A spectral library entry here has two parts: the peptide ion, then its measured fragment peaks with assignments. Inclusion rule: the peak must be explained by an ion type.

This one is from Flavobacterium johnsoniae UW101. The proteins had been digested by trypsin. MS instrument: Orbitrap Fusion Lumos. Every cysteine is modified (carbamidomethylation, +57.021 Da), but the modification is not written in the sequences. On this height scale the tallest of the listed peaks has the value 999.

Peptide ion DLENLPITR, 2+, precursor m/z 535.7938
175.118|249[y1] 201.122|948[a2] 229.117|207[b2] 243.134|139[int(LE)] 243.654|127[y4^2] 358.162|130[b3] 486.302|999[y4] 713.428|523[y6]
842.471|515[y7]
Chance of being right: 0.98

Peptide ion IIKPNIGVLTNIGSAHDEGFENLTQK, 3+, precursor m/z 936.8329
199.180|999[a2] 200.139|217[int(NI-CO)] 212.103|988[int(PN)] 227.175|300[b2] 228.134|175[int(NI)] 230.113|230[int(TQ)] 242.186|625[int(IK)] 257.160|248[y2-H2O]
258.145|317[y2-NH3] 275.172|367[y2] 285.156|171[int(NIG)] 325.187|643[int(PNI)] 329.182|180[int(LTN)] 376.219|715[y3] 382.208|342[int(PNIG)] 453.282|330[int(IKPN)]
481.277|585[int(PNIGV)] 566.364|289[b5] 603.346|328[y5] 861.445|237[y7-H2O] 987.480|172[y18^2] 1048.503|252[y9-NH3] 1065.526|736[y9] 1180.548|545[y10]
1219.108|249[y23-NH3^2] 1227.616|759[y23^2] 1317.604|541[y11] 1318.597|687[y11 iso1] 1319.593|865[y11 iso2] 1388.639|365[y12] 1475.681|236[y13] 1532.692|791[y14]
1860.878|312[y17]
Chance of being right: 0.99